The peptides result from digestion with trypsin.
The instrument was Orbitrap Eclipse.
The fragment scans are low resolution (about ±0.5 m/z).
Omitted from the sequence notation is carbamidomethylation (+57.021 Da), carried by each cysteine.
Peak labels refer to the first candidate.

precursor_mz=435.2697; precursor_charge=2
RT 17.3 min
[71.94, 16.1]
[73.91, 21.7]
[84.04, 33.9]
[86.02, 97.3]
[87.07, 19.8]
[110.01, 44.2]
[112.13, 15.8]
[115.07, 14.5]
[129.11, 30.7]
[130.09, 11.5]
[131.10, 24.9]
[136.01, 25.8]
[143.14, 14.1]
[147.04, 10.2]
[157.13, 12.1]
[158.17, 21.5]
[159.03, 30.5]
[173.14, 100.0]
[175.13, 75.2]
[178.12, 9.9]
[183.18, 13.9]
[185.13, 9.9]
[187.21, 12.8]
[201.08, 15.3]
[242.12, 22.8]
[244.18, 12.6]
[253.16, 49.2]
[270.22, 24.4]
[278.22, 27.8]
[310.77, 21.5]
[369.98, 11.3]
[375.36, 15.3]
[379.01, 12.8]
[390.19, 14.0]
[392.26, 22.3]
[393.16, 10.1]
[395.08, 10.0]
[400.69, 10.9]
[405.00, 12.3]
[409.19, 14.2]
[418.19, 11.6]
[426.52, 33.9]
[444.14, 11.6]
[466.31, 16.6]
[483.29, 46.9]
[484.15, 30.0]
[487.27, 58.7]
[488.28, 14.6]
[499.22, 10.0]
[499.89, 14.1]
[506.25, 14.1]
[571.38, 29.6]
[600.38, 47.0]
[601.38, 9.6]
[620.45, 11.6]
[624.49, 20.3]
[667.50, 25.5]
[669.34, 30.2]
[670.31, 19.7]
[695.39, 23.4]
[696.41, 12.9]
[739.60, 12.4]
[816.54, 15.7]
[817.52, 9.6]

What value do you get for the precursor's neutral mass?
Neutral mass = 2 × (m/z − 1.00728) = 868.525 Da.

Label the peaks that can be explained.
157.13 is y1-H2O, 175.13 is y1, 242.12 is a2, 244.18 is y5 2+, 253.16 is b2-NH3, 270.22 is b2, 390.19 is y4, 426.52 is parent-H2O 2+, 487.27 is y5, 488.28 is y5 isotope, 600.38 is y6, 601.38 is y6 isotope, 624.49 is b6, 695.39 is b7, 696.41 is b7 isotope

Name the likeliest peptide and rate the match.
IRLPSGAR
Probability: 0.99

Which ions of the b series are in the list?
b2, b6 and b7.

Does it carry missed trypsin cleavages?
1, located after R2.